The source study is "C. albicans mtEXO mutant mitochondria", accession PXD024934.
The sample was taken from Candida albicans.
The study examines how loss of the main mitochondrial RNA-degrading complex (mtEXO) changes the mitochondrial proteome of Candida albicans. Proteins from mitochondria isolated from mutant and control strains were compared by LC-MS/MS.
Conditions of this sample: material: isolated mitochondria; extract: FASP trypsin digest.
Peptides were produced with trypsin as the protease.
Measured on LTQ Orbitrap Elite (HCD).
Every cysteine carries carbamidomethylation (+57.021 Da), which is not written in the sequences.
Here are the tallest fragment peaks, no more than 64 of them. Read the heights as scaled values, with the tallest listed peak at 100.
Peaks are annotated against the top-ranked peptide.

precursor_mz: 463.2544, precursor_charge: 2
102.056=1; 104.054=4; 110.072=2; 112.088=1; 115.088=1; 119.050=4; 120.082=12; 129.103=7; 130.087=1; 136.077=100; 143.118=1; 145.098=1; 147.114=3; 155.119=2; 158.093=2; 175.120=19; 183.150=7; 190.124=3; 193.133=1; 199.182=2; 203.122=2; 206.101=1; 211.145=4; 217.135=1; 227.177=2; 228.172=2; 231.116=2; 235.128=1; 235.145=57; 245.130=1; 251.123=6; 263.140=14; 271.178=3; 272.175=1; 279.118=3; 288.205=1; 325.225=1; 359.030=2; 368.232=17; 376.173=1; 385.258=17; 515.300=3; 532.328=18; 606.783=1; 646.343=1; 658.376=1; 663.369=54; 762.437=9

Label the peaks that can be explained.
175.120 y1; 288.205 y2; 385.258 y3; 532.328 y4; 663.369 y5; 762.437 y6; 263.140 b2; 158.093 y1-NH3; 271.178 y2-NH3; 368.232 y3-NH3; 515.300 y4-NH3; 646.343 y5-NH3; 245.130 b2-H2O; 376.173 b3-H2O; 235.145 a2; 183.150 int. PI-CO; 203.122 int. VM-CO; 211.145 int. PI; 231.116 int. VM; 251.123 int. MF-CO; 279.118 int. MF; 104.054 M immonium; 112.088 R-NH3 immonium; 120.082 F immonium; 136.077 Y immonium

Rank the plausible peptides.
YVMFPIR (confidence 99%)

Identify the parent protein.
Ribonucleotide-diphosphate reductase subunit (RNR21, Q5A0L0), residues 100 to 106.

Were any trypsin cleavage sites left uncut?
None were missed.